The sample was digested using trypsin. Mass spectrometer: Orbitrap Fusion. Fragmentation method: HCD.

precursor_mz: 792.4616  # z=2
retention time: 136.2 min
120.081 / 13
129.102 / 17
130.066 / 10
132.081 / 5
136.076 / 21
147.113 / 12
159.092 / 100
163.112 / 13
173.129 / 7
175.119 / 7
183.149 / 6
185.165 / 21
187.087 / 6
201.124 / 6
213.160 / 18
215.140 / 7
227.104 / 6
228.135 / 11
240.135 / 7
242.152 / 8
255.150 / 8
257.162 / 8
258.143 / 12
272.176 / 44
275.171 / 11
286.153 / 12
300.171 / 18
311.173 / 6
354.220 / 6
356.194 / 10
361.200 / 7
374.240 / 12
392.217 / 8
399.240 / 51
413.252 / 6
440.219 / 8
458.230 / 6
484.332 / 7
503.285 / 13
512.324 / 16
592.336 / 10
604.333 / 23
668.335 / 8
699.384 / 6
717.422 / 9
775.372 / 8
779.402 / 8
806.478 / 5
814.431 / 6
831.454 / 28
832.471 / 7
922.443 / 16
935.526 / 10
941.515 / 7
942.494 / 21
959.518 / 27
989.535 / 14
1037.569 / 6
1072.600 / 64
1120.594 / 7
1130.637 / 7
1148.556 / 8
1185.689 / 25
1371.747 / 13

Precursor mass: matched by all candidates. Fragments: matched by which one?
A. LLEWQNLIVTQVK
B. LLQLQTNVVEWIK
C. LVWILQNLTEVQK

Chosen: C (LVWILQNLTEVQK). The matched b and y ions number 2 for A, 1 for B and 14 for C.

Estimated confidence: confident, 99%
Annotation: 129.102 [y1-H2O] | 147.113 [y1] | 159.092 [imm(W)] | 185.165 [a2] | 213.160 [b2] | 215.140 [internal LT] | 228.135 [internal NL] | 242.152 [internal LQ] | 257.162 [y2-H2O] | 258.143 [y2-NH3] | 272.176 [internal WI-CO] | 275.171 [y2] | 286.153 [internal VW] | 300.171 [internal WI] | 356.194 [internal LQN] | 374.240 [y3] | 399.240 [b3] | 413.252 [internal WIL] | 484.332 [a4] | 503.285 [y4] | 512.324 [b4] | 604.333 [y5] | 717.422 [y6] | 814.431 [y7-NH3] | 831.454 [y7] | 941.515 [y8-H2O] | 942.494 [y8-NH3] | 959.518 [y8] | 1072.600 [y9] | 1185.689 [y10] | 1371.747 [y11]